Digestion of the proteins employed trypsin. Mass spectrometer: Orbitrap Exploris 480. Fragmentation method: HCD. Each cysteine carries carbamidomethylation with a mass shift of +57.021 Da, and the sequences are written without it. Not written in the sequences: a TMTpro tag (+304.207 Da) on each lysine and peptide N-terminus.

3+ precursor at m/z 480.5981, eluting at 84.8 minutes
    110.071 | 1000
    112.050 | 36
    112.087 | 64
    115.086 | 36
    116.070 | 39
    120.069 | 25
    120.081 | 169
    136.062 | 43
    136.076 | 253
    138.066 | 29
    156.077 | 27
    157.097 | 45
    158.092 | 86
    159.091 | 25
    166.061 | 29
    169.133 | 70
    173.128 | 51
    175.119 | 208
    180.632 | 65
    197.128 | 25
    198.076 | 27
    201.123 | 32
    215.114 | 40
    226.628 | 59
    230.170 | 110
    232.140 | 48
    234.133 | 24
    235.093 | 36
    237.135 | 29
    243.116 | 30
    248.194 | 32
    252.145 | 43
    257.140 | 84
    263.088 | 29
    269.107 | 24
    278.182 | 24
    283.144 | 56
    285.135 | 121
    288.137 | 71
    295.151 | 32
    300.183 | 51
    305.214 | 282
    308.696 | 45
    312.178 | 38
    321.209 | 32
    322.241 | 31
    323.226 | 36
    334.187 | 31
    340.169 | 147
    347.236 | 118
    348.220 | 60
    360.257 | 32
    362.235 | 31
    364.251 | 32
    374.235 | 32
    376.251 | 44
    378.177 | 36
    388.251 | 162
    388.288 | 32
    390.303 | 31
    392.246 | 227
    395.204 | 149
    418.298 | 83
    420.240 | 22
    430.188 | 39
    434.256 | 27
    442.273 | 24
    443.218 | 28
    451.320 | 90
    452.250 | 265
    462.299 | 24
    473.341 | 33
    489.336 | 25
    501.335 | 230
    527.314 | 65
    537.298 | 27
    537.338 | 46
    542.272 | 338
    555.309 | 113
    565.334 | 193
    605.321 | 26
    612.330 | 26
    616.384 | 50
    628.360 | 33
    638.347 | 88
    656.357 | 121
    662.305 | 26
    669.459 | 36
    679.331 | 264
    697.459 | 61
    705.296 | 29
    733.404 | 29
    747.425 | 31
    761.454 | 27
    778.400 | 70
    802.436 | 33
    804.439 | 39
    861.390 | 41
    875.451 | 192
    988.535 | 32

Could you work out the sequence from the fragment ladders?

The precursor at m/z 480.5981, charge 3+, has a neutral mass of 1438.772 Da.

y series, C-terminal end first, starting from the mass of water plus a proton (19.018):
y1 175.119: +156.101 = R
y2 232.140: +57.021 = G
y3 395.204: +163.064 = Y
y4 542.272: +147.068 = F
y5 679.331: +137.059 = H
y6 778.400: +99.069 = V
y7 875.451: +97.051 = P
y8 988.535: +113.084 = L/I
Last y ion to whole peptide (MH+): 451.24 = M(+15.99) with the terminal +304.21

b ions read from the N-terminal end; the starting point is a proton (1.007):
b1 452.250: +451.243 = M(+15.99) with the terminal +304.21
b2 565.334: +113.084 = L/I
b4 761.454: +196.120 = a gap that could be P + V

Sequence matched: M[Oxidation]LPVHFYGR (theoretical mass 1438.772 Da). The steps do not tell L from I, so the letters chosen there are not shown by the ladders.

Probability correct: 0.99
Peak annotations: 110.071 imm. H, 542.272 y4, 305.214 whole tag, 452.250 b1, 679.331 y5, 136.076 imm. Y, 501.335 b2-CH4SO, 175.119 y1, 565.334 b2, 875.451 y7, 120.081 imm. F, 395.204 y3, 340.169 y5 2+, 285.135 internal HF, 158.092 y1-NH3, 257.140 internal HF-CO, 169.133 internal PV-CO, 778.400 y6, 112.087 imm. R-NH3, 697.459 b4-CH4SO, 232.140 y2, 537.338 a2, 215.114 y2-NH3, 378.177 y3-NH3, 988.535 y8, 334.187 internal PVH, 237.135 internal VH, 761.454 b4, 662.305 y5-NH3, 197.128 internal PV